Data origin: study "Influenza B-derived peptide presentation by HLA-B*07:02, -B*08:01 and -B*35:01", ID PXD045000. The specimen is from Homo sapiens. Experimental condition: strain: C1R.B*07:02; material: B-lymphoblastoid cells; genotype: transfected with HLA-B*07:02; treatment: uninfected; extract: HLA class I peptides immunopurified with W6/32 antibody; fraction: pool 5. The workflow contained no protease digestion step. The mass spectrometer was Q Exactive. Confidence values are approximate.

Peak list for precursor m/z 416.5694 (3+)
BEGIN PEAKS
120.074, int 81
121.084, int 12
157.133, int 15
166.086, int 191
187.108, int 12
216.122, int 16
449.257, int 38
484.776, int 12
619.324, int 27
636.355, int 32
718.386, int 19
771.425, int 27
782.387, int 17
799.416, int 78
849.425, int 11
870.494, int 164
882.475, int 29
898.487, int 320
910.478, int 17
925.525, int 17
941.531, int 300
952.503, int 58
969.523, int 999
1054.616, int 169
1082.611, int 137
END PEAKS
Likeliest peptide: RPRPEYVAIF
Estimated probability: 0.99
Precursor error: +3.3 ppm
Intensity explained: 90%
Bonds covered: 5 of 9
From protein: Tectonic-3 (TCTN3, Q6NUS6)
Position in protein: 453-462
Organism: Homo sapiens
Neutral mass: 1246.686 Da
Order not shown by the fragments: R1-E5
Annotation: y1 at 166.086; b5 at 636.355; b6 at 799.416; b7 at 898.487; b8 at 969.523; b9 at 1082.611; b5-NH3 at 619.324; b6-NH3 at 782.387; b8-NH3 at 952.503; a6 at 771.425; a7 at 870.494; a8 at 941.531; a9 at 1054.616